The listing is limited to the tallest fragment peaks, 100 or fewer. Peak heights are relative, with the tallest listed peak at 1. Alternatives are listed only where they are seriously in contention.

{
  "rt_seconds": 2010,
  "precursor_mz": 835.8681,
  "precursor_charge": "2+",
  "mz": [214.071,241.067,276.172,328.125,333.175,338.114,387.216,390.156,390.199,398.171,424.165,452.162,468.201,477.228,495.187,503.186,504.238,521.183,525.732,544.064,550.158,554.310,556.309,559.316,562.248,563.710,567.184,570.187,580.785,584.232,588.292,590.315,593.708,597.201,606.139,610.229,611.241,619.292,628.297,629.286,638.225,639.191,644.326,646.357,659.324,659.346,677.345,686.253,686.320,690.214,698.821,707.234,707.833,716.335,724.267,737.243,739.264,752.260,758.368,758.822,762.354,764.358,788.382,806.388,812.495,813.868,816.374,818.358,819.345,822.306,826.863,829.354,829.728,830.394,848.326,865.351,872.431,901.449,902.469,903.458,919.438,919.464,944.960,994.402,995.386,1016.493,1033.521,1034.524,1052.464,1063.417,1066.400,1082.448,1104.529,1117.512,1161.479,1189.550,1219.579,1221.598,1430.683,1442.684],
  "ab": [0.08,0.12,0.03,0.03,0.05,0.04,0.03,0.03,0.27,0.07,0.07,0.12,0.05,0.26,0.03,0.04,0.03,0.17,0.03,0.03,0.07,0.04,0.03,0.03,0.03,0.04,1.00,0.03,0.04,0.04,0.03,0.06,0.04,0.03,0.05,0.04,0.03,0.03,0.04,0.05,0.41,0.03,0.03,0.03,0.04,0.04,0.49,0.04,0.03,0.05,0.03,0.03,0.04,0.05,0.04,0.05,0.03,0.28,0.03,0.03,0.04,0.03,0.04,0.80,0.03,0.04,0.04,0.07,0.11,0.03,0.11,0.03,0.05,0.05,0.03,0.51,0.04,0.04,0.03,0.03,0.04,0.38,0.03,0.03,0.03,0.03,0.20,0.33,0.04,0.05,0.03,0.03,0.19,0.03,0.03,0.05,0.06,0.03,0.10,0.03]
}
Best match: C[Pyro-carbamidomethyl]PPNDANIESLSGGEK
Chance of being right: 0.90
Other possibilities: none close
PTMs: cyclised carbamidomethylation on C1; Error: -2.2 ppm; Matched intensity: 64%; Backbone bonds with an ion: 13 of 15; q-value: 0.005; Protein match: Energy-dependent translational throttle protein EttA (ettA, A0A0H3CA59); Protein positions: 151-166; Organism: Caulobacter vibrioides; Observed mass: 1669.722 Da
Interpreted peaks: 241.067 b2+ | 333.175 y3+ | 338.114 b3+ | 390.199 y4+ | 424.165 a4+ | 452.162 b4+ | 477.228 y5+ | 550.158 b5-NH3+ | 567.184 b5+ | 590.315 y6+ | 610.229 a6+ | 638.225 b6+ | 659.346 y7-H2O+ | 677.345 y7+ | 724.267 a7+ | 752.260 b7+ | 764.358 y15++ | 788.382 y8-H2O+ | 806.388 y8+ | 826.863 precursor-H2O++ | 848.326 b8-NH3+ | 865.351 b8+ | 901.449 y9-H2O+ | 919.464 y9+ | 994.402 b9+ | 1016.493 y10-NH3+ | 1033.521 y10+ | 1063.417 b10-H2O+ | 1219.579 y12+ | 1430.683 y14+

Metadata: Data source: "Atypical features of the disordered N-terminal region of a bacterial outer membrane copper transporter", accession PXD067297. The material is from Caulobacter vibrioides NA1000. Sample details: strain: NA1000; medium: PYE. enzyme=trypsin. MS used: timsTOF Pro.